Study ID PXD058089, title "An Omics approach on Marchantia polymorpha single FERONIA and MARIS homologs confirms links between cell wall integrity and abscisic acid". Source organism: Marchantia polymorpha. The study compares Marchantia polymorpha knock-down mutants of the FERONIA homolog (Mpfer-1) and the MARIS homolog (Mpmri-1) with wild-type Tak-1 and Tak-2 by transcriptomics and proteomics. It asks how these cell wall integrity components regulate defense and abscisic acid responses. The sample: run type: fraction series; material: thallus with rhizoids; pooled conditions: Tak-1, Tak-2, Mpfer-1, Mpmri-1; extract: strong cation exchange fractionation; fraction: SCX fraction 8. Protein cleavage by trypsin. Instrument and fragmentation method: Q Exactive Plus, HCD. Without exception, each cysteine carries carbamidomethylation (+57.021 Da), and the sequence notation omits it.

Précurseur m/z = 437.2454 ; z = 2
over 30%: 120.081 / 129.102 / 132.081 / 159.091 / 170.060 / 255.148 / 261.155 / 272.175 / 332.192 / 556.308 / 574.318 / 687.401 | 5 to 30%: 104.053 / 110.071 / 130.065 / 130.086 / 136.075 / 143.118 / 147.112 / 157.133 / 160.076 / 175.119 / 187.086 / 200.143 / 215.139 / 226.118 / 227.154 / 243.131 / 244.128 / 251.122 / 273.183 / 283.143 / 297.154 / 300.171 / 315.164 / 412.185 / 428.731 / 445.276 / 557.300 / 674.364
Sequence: WIEIANK
Confidence: confident, 99%
PTMs: none
Precursor mass error: +0.7 ppm
Backbone bonds with an ion: 6 of 6
Source protein: 4-alpha-glucanotransferase (AXG93_1175s1080, A0A176VMC8)
Neutral mass: 872.476 Da
Peaks accounted for: 147.112 -> y1; 261.155 -> y2; 332.192 -> y3; 445.276 -> y4; 574.318 -> y5; 687.401 -> y6; 300.171 -> b2; 129.102 -> y1-H2O; 130.086 -> y1-NH3; 244.128 -> y2-NH3; 315.164 -> y3-NH3; 556.308 -> y5-H2O; 272.175 -> a2; 428.731 -> prec-NH3++; 215.139 -> int(IE-CO); 243.131 -> int(IE); 159.091 -> W immonium